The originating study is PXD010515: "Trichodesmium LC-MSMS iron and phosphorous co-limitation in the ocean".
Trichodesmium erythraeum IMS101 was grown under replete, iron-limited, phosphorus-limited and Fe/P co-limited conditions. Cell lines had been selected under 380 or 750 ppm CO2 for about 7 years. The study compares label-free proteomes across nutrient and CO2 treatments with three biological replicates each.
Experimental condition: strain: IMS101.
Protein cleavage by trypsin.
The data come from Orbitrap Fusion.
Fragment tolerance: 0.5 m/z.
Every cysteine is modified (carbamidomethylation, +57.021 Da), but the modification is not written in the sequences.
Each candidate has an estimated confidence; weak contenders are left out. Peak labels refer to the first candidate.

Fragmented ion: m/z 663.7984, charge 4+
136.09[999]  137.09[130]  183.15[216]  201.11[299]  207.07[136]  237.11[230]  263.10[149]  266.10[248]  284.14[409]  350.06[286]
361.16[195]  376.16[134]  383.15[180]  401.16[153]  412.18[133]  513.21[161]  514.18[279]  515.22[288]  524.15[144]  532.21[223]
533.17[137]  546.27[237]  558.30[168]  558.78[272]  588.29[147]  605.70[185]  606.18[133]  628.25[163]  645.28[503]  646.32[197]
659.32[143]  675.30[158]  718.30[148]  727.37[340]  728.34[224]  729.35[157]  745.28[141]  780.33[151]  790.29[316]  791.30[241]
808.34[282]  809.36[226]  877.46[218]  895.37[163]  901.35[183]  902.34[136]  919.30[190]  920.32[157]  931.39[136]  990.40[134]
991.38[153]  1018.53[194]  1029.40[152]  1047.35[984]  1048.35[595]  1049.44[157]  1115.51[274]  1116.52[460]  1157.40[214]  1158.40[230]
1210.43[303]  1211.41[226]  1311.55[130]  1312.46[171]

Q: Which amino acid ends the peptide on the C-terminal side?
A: It is lysine (K).

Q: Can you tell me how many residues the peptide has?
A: Number of residues: 23.

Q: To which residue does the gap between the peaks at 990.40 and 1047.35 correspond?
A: Measured gap 56.95 versus residue mass 57.02: a match to glycine (G).

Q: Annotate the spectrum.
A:
136.09 → imm Y
1047.35 → y9
1048.35 → y9 M+1
645.28 → b6
284.14 → y2
790.29 → y6
1210.43 → y10
515.22 → b5-17
808.34 → b7
514.18 → b5-18
266.10 → y2-18
546.27 → y4
1211.41 → y10 M+1
532.21 → b5
877.46 → b8-18
1157.40 → b10
646.32 → b6 M+1
919.30 → y7
605.70 → y10(2+)
901.35 → y7-18
895.37 → b8
628.25 → b6-17
675.30 → y5
1029.40 → y9-18
780.33 → a7
524.15 → y9(2+)
659.32 → p-18(4+)
990.40 → y8
1311.55 → y11

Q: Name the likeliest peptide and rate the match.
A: KSDNSLYSFDLATYGAEDEFDHK [99%]

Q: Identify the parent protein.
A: Argininosuccinate synthase (argG, Q117P0), residues 356 to 378.